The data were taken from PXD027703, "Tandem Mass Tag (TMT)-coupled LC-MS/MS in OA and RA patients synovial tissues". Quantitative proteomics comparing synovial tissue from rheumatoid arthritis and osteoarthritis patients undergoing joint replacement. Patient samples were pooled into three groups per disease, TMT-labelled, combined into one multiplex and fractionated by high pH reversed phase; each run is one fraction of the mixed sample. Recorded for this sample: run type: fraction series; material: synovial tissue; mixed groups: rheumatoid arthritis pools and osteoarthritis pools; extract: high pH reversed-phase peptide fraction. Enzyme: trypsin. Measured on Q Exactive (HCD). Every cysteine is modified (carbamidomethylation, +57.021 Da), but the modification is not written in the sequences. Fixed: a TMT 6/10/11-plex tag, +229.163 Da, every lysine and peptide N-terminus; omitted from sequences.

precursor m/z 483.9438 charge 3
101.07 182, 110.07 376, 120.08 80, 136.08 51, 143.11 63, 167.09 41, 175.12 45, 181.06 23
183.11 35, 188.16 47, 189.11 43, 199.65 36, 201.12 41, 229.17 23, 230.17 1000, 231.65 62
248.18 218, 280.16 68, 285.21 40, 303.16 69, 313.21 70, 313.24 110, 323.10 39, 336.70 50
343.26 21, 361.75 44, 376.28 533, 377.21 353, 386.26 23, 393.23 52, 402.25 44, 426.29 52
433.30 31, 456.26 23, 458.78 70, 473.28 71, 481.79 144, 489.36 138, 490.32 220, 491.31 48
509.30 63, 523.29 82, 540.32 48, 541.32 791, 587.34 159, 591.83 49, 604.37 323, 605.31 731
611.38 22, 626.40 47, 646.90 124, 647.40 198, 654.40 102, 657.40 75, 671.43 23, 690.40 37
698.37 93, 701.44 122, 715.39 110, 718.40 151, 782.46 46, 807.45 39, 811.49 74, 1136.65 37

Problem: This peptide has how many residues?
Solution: Its length is 8 residues.

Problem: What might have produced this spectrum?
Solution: M(ox)LDLQNNK (0.99)

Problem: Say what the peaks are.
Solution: immonium Q = 101.07, whole tag = 230.17, y1 = 376.28, b1 = 377.21, b2-64 = 426.29, y2-17 = 473.28, y2 = 490.32, b3-64 = 541.32, y3-17 = 587.34, y3 = 604.37, b3 = 605.31, b4-64 = 654.40, a4 = 690.40, y4-17 = 715.39, b4 = 718.40, b5-64 = 782.46

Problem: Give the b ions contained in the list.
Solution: b1, b3 and b4.

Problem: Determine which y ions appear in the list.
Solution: y1, y2 and y3.

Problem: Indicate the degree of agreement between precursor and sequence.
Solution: Computed m/z 483.9427, giving +2.3 ppm error.

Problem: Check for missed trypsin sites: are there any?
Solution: No missed sites.